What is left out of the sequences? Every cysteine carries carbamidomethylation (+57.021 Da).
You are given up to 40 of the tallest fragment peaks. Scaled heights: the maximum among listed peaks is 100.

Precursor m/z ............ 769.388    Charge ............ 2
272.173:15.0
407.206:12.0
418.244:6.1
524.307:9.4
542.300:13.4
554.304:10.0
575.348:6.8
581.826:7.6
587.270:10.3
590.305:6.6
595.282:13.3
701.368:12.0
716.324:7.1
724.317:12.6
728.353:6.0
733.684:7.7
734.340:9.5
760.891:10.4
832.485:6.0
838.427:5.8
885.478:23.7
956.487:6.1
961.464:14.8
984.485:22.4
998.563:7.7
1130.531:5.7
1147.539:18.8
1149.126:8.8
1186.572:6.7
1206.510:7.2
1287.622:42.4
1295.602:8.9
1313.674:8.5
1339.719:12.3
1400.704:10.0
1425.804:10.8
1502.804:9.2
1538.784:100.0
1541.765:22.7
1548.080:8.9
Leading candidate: HLTEDQIFYFPK
Posterior probability: 99%
Chemical formula: C74H104N16O20; Monoisotopic mass: 1536.7613 Da; Share of listed intensity explained: 27%; Backbone bonds with an ion: 7 of 11; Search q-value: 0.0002; Peptide ends: one end was not made by the enzyme
Annotated peaks:
ion	m/z
y(4)	554.304
y(5)	701.368
y(9)	1186.572
y(10)	1287.622
y(11)	1400.704
b(6)	724.317
b(8)	984.485
b(9)	1147.539
b(9)-NH3	1130.531
a(8)	956.487

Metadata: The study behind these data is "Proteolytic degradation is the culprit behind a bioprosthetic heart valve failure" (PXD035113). Sample organism: Homo sapiens. Proteins were proteolysed with trypsin. The instrument was maXis.